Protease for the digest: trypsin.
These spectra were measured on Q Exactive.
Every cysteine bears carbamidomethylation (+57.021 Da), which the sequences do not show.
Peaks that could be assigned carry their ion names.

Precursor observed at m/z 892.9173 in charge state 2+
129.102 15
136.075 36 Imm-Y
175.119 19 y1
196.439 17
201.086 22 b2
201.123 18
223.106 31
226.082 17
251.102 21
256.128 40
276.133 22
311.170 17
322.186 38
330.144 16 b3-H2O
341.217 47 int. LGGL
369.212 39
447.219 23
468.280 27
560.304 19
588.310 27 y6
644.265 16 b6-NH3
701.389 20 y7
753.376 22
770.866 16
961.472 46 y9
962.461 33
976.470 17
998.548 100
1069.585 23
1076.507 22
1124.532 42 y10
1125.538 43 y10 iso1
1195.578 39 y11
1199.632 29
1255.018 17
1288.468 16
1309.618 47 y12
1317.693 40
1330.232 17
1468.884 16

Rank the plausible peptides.
EAFQNAYMELGGLGER
Reliability: confident

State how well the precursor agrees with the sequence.
Theoretical m/z = 892.9172, thus error = +0.1 ppm.

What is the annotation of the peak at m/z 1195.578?
The annotation at m/z 1195.578 is y11, which stands for the last 11 residues (AYMELGGLGER), charge 1+.

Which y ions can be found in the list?
y1, y6, y7, y9, y10, y11 and y12.